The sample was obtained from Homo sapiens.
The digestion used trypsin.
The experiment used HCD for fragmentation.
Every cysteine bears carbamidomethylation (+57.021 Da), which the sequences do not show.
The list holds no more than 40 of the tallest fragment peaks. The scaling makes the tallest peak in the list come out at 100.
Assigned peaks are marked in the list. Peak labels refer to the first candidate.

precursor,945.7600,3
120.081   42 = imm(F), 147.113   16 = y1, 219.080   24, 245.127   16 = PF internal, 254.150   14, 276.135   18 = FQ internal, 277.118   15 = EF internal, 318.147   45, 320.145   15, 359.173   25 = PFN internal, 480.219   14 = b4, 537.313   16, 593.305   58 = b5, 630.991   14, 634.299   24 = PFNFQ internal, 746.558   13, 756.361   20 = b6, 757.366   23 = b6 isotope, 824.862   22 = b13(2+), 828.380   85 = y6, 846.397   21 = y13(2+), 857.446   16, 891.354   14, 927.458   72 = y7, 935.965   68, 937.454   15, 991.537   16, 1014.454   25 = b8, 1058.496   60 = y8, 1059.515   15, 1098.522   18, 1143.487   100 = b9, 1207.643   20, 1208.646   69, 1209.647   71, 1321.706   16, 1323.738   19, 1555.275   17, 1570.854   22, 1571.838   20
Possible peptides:
1. HLNDIYEEEPFNFQMVYNEFQK via the M+1 peak, uncertain, 55%
2. HLNDIYEEEPFNFQ[+0.9840]MVYNEFQK, outside chance, 25%
3. HLNDIYEEEPFN[+0.9840]FQMVYNEFQK, outside chance, 10%
Protein: Origin recognition complex subunit 4 (ORC4, O43929)
Protein positions: 334-355
Protein's organism: Homo sapiens
Neutral mass: 2834.258 Da (M+1 peak)